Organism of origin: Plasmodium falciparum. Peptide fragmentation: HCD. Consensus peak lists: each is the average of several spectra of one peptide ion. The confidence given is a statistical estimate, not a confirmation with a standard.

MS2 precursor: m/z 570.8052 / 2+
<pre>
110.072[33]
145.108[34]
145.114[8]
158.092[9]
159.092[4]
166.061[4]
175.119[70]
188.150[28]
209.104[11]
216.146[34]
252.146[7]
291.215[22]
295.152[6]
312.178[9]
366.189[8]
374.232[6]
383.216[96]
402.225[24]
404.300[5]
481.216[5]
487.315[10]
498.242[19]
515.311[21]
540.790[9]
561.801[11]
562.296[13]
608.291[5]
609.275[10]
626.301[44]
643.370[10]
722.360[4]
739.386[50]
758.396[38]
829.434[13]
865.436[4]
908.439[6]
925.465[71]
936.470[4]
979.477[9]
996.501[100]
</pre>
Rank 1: (+144.10)-AWLQDAHR (99%)
Mods: an iTRAQ 4-plex tag on the N-terminus; Formula: C48[13C]3H77N16[15N]O13; Calculated mass: 1139.5958 Da; Intensity explained: 80%; Backbone bonds with an ion: 7 of 7; Order not shown by the fragments: none
Ions assigned:
ion	m/z
y1	175.119
y2	312.178
y3	383.216
y4	498.242
y5	626.301
y6	739.386
y7	925.465
b1	216.146
b2	402.225
b3	515.311
b4	643.370
b5	758.396
b6	829.434
y1-NH3	158.092
y2-NH3	295.152
y3-NH3	366.189
y4-NH3	481.216
y5-H2O	608.291
y5-NH3	609.275
y6-NH3	722.360
y7-NH3	908.439
a1	188.150
a2	374.232
a3	487.315
precursor-H2O++	561.801
precursor-NH3++	562.296
internal AH	209.104
imm H	110.072
imm W	159.092
cleaved tag	145.108